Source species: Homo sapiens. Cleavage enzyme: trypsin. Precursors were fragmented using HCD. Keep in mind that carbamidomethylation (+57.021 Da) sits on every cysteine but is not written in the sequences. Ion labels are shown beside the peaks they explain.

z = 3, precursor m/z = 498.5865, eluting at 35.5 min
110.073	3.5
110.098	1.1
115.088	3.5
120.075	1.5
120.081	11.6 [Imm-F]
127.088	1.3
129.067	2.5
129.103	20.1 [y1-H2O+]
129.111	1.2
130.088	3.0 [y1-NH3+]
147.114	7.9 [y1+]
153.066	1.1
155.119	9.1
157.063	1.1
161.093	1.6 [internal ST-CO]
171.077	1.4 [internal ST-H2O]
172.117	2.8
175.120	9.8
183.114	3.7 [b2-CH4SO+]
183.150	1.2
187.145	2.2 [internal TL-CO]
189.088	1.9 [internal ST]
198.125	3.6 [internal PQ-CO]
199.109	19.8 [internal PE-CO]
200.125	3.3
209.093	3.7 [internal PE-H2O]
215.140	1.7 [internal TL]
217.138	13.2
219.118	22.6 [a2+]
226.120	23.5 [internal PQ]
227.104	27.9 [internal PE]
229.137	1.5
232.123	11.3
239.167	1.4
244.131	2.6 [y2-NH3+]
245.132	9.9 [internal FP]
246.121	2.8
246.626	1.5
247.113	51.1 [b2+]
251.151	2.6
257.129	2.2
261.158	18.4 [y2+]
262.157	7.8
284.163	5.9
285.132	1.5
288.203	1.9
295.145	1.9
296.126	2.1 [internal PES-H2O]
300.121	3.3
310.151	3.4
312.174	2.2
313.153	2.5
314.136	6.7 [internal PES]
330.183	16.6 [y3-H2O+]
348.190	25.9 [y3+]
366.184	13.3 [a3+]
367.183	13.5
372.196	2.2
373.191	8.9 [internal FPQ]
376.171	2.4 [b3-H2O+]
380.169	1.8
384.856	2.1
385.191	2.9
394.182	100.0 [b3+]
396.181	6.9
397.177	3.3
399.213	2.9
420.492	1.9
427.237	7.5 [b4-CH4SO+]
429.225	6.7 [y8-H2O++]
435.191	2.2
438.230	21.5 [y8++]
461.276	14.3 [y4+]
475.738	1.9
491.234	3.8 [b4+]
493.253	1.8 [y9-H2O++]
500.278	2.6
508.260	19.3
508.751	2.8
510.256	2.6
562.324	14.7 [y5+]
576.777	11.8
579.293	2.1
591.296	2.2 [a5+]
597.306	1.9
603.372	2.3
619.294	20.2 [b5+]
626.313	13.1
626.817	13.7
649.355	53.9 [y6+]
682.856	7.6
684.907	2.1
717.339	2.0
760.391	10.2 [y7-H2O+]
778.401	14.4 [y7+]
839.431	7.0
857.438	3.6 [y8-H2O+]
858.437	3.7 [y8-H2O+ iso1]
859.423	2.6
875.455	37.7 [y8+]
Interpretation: M[+15.9949]VFPQPESTLSNK (prob. 99%)
Monoisotopic mass: 1492.7232 Da
Share of listed intensity explained: 72%
Backbone bonds with an ion: 11 of 12
Species: Homo sapiens
Residues the ladder does not order: M1-V2